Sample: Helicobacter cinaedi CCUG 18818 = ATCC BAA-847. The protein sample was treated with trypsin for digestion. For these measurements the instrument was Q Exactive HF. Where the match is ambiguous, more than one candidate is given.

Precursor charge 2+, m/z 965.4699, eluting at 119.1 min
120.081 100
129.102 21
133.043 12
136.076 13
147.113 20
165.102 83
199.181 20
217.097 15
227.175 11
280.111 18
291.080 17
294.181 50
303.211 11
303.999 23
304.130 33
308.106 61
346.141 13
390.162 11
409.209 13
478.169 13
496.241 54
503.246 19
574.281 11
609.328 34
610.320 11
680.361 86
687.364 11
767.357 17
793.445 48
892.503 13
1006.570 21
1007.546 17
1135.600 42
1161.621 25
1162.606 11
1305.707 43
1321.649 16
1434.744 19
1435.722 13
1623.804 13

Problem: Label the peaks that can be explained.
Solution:
120.081 imm F
129.102 y1-H2O
133.043 imm C(cam)
147.113 y1
280.111 a2
294.181 y2
308.106 b2
409.209 y3
496.241 y4
609.328 y5
680.361 y6
793.445 y7
1135.600 y10
1305.707 y12
1434.744 y13

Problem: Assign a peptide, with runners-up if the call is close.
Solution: FC[+57.0215]STEGIENVIALSDFK 0.99

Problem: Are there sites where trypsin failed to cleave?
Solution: No.